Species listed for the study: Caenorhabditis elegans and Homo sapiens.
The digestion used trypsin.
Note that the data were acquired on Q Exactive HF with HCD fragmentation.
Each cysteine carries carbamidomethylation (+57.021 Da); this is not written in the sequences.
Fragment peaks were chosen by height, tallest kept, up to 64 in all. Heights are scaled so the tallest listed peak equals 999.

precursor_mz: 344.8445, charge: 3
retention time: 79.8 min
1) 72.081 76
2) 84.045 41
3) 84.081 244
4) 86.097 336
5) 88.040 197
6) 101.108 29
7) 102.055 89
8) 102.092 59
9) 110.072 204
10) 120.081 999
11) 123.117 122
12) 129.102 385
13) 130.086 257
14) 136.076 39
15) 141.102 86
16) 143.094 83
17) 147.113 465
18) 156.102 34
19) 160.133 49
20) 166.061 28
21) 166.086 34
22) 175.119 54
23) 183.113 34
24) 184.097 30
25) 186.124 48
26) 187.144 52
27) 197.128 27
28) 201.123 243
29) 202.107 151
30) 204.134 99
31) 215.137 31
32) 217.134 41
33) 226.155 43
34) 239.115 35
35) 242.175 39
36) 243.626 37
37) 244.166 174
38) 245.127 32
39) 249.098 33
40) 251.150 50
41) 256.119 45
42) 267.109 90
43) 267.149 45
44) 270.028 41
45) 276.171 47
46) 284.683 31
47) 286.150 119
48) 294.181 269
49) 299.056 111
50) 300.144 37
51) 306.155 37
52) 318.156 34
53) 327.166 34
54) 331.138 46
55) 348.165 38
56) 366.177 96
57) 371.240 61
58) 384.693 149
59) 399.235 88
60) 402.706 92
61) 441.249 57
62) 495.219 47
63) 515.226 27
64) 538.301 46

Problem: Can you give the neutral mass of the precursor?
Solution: The value is 1031.512 Da, the product of (m/z − 1.00728) and 3.

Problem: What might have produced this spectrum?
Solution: {"DIHEPFFK": "99%"}

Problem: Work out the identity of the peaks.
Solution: y1 (147.113) | y2 (294.181) | y3 (441.249) | y4 (538.301) | y6^2+ (402.706) | b3 (366.177) | b4 (495.219) | y1-18 (129.102) | y1-17 (130.086) | y2-18 (276.171) | b3-18 (348.165) | a1 (88.040) | a2 (201.123) | internal PF-28 (217.134) | internal HE-28 (239.115) | internal PF (245.127) | internal HE-18 (249.098) | internal IH (251.150) | internal HE (267.109) | imm(E-18) (84.045) | imm(K-17) (84.081) | imm(L/I) (86.097) | imm(K) (101.108) | imm(E) (102.055) | imm(H) (110.072) | imm(F) (120.081)

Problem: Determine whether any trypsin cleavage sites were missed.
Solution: No site was missed.

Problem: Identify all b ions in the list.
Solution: b3 and b4.